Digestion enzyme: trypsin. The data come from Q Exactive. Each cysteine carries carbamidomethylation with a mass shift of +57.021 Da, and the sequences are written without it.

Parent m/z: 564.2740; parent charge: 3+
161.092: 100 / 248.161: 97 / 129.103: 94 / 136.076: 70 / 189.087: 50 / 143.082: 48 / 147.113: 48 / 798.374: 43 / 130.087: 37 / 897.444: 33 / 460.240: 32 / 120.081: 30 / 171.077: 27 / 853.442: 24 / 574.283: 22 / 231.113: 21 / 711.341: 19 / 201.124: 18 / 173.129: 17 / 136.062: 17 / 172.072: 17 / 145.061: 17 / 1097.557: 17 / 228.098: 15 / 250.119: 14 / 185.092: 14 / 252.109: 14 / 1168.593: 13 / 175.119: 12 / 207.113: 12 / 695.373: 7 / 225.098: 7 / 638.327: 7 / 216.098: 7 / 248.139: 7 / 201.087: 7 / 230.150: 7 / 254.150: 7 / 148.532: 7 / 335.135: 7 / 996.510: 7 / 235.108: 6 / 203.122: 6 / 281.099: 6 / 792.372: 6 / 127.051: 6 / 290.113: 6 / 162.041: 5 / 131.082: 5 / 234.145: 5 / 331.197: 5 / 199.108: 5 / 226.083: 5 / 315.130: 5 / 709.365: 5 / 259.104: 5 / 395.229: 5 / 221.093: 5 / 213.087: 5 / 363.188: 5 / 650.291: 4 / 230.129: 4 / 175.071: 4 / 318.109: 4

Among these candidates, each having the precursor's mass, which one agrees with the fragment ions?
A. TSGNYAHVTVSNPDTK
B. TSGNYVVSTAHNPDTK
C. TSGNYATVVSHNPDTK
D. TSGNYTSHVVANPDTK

It's C: TSGNYATVVSHNPDTK. Number of matched b and y ions: 8 for A, 8 for B, 12 for C and 7 for D.

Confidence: 0.99
Fragment matches:
127.051	int SG-18
129.103	y1-18
130.087	y1-17
136.076	immonium Y
145.061	int SG
147.113	y1
161.092	a2
171.077	b2-18
172.072	int GN
173.129	int TV-28
185.092	int PD-28
189.087	b2
201.124	int TV
207.113	int YA-28
213.087	int PD
225.098	int SH
228.098	b3-18
230.150	y2-18
235.108	int YA
248.161	y2
252.109	int HN
259.104	int SGN
335.135	int GNY
363.188	y3
460.240	y4
574.283	y5
711.341	y6
798.374	y7
897.444	y8
996.510	y9
1097.557	y10
1168.593	y11